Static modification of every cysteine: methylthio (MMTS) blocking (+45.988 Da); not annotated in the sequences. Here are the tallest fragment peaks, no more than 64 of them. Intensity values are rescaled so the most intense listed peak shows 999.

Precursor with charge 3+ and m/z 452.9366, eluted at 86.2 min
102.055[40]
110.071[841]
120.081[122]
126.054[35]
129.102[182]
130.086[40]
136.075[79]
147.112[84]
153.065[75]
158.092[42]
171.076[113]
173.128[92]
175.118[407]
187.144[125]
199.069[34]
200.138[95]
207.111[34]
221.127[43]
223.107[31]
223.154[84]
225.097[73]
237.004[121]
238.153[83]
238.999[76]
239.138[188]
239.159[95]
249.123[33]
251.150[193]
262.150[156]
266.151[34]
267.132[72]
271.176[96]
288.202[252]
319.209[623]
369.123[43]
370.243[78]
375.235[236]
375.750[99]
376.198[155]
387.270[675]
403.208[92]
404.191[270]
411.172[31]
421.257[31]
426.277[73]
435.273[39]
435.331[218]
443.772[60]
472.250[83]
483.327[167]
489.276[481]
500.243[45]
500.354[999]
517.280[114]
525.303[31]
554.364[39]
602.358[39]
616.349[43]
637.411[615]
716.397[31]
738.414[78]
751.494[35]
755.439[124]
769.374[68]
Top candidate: KLQIASNLNISR (prob. 0.99)
Mods: none; Chemical formula: C58H105N19O18; Calculated mass: 1355.7885 Da; Precursor mass error: -0.4 ppm; Cleavages seen: 9 of 11; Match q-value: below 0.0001; From protein: G1/S-specific cyclin CLN2 (CLN2, P20438); Residues: 364-375; Organism: Saccharomyces cerevisiae; Measured neutral mass: 1355.788 Da; Order not shown by the fragments: K1-Q3
Peaks accounted for: [(489.276, "y4"), (175.118, "y1"), (375.235, "y3"), (483.327, "b4"), (262.150, "y2"), (755.439, "b7"), (472.250, "y4-17"), (738.414, "b7-17"), (370.243, "b3"), (158.092, "y1-17"), (554.364, "b5"), (602.358, "y5"), (716.397, "y6")]

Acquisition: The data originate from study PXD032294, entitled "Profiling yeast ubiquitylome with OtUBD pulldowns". The sample was taken from Saccharomyces cerevisiae. Recorded for this sample: material: whole cell lysate, affinity pulldown eluate; medium: YPD; time: mid-exponential phase. Protein digestion was performed with trypsin. Acquired on Q Exactive.